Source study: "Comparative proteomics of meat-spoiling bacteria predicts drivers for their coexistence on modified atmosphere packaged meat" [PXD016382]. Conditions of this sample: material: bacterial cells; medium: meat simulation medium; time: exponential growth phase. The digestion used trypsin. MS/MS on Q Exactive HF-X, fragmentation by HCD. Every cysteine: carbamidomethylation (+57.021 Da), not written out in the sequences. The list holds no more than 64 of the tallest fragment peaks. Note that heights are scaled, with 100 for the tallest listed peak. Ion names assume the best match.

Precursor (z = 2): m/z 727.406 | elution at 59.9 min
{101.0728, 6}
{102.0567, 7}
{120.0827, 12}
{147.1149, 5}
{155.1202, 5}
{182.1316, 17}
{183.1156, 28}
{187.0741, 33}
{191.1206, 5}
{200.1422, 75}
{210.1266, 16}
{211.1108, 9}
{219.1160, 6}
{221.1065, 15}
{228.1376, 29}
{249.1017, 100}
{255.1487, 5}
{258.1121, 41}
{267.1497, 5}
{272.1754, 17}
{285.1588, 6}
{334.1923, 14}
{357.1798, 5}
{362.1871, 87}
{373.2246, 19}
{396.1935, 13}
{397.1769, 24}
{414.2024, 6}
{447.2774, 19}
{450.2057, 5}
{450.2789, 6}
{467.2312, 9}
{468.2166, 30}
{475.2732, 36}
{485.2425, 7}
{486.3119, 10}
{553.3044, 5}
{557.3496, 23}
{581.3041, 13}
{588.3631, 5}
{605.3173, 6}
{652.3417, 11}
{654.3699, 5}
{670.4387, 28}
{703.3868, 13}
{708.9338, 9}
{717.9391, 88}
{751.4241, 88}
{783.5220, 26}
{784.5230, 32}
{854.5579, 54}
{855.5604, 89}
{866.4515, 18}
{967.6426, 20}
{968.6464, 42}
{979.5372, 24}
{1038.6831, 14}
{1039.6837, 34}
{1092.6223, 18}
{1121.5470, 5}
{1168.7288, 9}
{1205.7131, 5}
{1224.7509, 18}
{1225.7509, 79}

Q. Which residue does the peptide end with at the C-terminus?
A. Lysine (K).

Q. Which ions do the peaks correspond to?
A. y1 +K (147.1149), y4 +GFV (450.2789), y6 +GF (654.3699), y7 +P (751.4241), y8 +D (866.4515), y9 +L (979.5372), y10 +I (1092.6223), y11 +I (1205.7131), b2 +[Gln->pyro-Glu]-QH (249.1017), b3 +I (362.1871), b4 +I (475.2732), b5 +L (588.3631), b6 +D (703.3868), a2 (221.1065), a3 (334.1923), a4 (447.2774), PGFGFV internal (605.3173), immonium Q (101.0728), immonium F (120.0827)

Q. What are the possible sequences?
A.
- [Gln->pyro-Glu]-QHIILDPGFGFVK [confident]
Further peaks fit a co-eluting peptide: QVGEAIAILALTPR (2+, m/z 726.44): b2 (228.1376), y2 (272.1754), b3 (285.1588), y3 (373.2246), b4 (414.2024), b5 (485.2425), y4 (486.3119), y5 (557.3496), y6 (670.4387), y7 (783.5220), y8 (854.5579), y9 (967.6426), y10 (1038.6831), y12 (1224.7509)